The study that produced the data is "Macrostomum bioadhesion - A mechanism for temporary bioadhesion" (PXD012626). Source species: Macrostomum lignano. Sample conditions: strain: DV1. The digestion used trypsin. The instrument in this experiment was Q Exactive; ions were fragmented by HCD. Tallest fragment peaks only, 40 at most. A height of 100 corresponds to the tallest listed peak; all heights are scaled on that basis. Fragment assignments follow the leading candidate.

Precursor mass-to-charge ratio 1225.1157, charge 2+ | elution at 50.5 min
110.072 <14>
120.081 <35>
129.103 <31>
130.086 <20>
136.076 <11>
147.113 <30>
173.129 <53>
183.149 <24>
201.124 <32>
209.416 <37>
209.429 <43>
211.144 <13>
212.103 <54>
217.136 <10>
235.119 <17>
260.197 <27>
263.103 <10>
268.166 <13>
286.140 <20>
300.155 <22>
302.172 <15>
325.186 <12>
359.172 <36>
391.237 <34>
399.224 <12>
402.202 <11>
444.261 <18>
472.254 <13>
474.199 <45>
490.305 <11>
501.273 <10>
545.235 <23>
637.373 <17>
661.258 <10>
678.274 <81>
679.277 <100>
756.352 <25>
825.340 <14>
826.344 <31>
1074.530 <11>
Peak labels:
147.113: y1
260.197: y2
391.237: y3
490.305: y4
637.373: y5
1074.530: y19^2+
201.124: b2
302.172: b3
399.224: b4
129.103: y1-18
130.086: y1-17
173.129: a2
268.166: int PLG
286.140: int GEV
325.186: int PLGG
359.172: int GGFP
472.254: int PLGGF
110.072: imm. H
120.081: imm. F
136.076: imm. Y
Rank 1: SITPLGGFPHYGEVNQDFVMIK
Confidence: 0.90
PTMs: none | Formula: C113H169N27O32S | Theoretical neutral mass: 2448.2148 Da | Precursor error: +0.8 ppm | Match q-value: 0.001 | Order taken from the database: S1-I2, L5-D17